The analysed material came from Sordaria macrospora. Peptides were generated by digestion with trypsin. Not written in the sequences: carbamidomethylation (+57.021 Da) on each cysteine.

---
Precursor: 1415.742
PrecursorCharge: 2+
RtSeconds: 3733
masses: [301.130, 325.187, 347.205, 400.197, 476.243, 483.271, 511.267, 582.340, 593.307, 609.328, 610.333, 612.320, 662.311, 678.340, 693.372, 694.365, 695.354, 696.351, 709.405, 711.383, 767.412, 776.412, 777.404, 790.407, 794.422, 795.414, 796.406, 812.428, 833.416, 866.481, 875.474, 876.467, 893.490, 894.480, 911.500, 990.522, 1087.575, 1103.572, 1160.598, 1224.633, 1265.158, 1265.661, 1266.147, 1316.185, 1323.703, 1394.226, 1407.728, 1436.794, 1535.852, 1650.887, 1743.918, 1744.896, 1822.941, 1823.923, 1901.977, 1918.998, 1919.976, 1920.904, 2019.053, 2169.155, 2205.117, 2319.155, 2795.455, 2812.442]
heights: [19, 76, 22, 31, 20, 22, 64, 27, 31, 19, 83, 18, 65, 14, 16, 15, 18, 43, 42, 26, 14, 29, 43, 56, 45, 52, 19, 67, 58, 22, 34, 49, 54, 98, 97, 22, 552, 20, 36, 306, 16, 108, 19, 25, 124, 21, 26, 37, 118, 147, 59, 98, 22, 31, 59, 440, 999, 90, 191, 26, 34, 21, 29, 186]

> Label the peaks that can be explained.
m/z 347.205: y_3 +ATR
m/z 476.243: y_4 +E
m/z 662.311: y_6 +GE
m/z 790.407: y_7 +K
m/z 990.522: y_9 +SI
m/z 1087.575: y_10 +P
m/z 1224.633: y_11 +H
m/z 1323.703: y_12 +V
m/z 1436.794: y_13 +I
m/z 1535.852: y_14 +V
m/z 1650.887: y_15 +D
m/z 1822.941: y_17 +GD
m/z 1919.976: y_18 +P
m/z 2019.053: y_19 +V
m/z 2205.117: y_20 +W
m/z 2319.155: y_21 +N
m/z 1265.158: y_23^2 +PI
m/z 812.428: b_7
m/z 911.500: b_8 +V
m/z 1743.918: b_16
m/z 2169.155: b_20
m/z 1901.977: y_18-H2O
m/z 609.328: b_6-NH3
m/z 794.422: b_7-H2O
m/z 795.414: b_7-NH3
m/z 893.490: b_8-H2O
m/z 894.480: b_8-NH3
m/z 1823.923: b_17-NH3
m/z 301.130: int NW
m/z 325.187: int PIN
m/z 400.197: int NWV
m/z 511.267: int PINW
m/z 610.333: int PINWV

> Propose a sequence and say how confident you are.
VTTPINWVPGDDVIVHPSIKGEEATR (prob. 99%)

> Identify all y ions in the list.
y3, y4, y6, y7, y9, y10, y11, y12, y13, y14, y15, y17, y18, y19, y20, y21 and y23.

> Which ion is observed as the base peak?
What appears at m/z 1919.976 is y_18, namely the last 18 residues (PGDDVIVHPSIKGEEATR), charge 1+.

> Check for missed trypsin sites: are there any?
It contains 1, located after K20.

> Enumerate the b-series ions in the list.
b7, b8, b16 and b20.